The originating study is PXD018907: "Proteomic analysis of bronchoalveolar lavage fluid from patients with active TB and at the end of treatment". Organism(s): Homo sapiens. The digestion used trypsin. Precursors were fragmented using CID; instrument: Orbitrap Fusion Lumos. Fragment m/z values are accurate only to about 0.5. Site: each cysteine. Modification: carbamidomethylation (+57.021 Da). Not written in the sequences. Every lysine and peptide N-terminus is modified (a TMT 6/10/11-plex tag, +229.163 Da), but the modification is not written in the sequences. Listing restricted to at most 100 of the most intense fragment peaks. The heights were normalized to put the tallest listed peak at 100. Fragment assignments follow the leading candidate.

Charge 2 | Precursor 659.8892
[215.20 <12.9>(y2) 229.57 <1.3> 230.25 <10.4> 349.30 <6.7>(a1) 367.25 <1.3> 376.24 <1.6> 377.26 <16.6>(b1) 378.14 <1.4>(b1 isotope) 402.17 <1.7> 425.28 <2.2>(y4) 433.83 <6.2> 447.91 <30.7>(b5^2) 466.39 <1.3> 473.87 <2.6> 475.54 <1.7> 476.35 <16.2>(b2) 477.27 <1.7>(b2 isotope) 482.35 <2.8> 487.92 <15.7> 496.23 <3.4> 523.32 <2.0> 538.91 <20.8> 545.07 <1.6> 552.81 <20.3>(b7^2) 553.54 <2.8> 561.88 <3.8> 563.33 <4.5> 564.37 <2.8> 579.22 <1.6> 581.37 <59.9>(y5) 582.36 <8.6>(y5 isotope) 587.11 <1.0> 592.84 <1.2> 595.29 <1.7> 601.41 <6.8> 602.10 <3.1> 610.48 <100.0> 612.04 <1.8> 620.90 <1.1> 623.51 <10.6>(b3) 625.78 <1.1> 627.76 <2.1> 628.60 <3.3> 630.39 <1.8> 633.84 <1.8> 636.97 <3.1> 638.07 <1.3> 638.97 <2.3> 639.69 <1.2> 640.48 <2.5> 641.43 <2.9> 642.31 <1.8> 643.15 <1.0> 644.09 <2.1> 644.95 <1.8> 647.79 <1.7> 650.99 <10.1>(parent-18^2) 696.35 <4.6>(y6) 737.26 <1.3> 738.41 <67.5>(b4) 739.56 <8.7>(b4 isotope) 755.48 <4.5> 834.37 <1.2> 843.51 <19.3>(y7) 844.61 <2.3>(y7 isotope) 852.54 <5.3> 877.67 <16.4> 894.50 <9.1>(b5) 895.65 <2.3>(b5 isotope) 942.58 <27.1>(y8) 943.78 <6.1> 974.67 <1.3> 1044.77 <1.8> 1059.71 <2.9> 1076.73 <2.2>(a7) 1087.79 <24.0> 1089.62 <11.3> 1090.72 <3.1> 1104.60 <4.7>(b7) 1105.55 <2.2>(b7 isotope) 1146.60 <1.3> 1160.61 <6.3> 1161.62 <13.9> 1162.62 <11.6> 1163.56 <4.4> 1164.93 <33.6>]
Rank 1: FVFDRPLPV 0.99
Modifications: only the fixed ones
Formula: C62[13C]4H100N13[15N]O14
Monoisotopic mass: 1317.7648 Da
Share of listed intensity explained: 47%
Backbone bonds with an ion: 6 of 8
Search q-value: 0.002
Protein's organism: Homo sapiens
Precursor neutral mass: 1317.764 Da
Residues the ladder does not order: P6-L7, P8-V9